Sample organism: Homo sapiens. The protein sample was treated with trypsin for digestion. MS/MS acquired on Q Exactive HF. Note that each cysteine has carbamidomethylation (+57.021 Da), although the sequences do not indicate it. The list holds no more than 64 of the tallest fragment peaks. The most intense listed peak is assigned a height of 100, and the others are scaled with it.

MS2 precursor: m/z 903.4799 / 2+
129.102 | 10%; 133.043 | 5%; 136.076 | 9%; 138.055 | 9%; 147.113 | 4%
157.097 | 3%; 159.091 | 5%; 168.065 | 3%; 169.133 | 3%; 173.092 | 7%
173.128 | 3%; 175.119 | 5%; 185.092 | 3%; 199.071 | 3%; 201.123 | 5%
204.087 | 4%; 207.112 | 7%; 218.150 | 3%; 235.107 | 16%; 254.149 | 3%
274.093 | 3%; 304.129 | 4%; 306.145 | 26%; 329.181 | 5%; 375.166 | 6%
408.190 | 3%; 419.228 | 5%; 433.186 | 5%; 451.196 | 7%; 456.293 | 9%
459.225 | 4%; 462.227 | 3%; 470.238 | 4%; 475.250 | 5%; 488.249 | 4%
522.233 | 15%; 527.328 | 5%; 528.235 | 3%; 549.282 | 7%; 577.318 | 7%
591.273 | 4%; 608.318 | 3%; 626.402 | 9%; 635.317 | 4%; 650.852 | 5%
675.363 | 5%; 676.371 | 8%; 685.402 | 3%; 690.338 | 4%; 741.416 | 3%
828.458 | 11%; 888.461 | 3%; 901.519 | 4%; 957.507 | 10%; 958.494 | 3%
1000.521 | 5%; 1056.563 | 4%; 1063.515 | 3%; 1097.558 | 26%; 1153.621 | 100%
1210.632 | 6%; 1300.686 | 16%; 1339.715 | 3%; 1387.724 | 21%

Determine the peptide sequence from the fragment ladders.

For the precursor at m/z 903.4799 in charge state 2+, the neutral mass is 1804.945 Da.

y series, C-terminal end first, starting from the mass of water plus a proton (19.018):
y1 175.119: +156.101 = R
y? 456.293: +281.174 = a gap that this step does not resolve
y? 527.328: +71.035 = A
y? 626.402: +99.074 = V
y? 741.416: +115.014 = D
y? 828.458: +87.042 = S
y? 957.507: +129.049 = E
y? 1056.563: +99.056 = V
y? 1153.621: +97.058 = P
y? 1300.686: +147.065 = F
y? 1387.724: +87.038 = S
From the final y ion to the whole peptide (MH+): 418.23 = a gap that this step does not resolve

Here is the b series, read from the N-terminus and starting from a proton (1.007):
b2 235.107: +234.100 = a gap that could be A + Y, or F + S, or H + P
b3 306.145: +71.038 = A
b4 419.228: +113.083 = L/I

Sequence with mass gaps: <234.100>ALSFPVESDVA<281.174>R. Leu and Ile weigh the same, so both are written L.

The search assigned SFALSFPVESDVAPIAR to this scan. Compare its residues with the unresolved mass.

- SF: calculated 234.100, observed 234.100
- PIA: calculated 281.174, observed 281.174
Total: 1804.936 Da calculated, 1804.945 Da from the precursor.

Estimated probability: 99%
Peak annotations:
internal LS-CO 173.128
y1 175.119
internal LS 201.123
a2 207.112
b2 235.107
b3 306.145
b4 419.228
y4 456.293
b5-H2O 488.249
y5 527.328
y11²⁺ 577.318
y6 626.402
b6-H2O 635.317
y12²⁺ 650.852
y7 741.416
y8 828.458
y9 957.507
y10 1056.563
y11 1153.621
y12 1300.686
y13 1387.724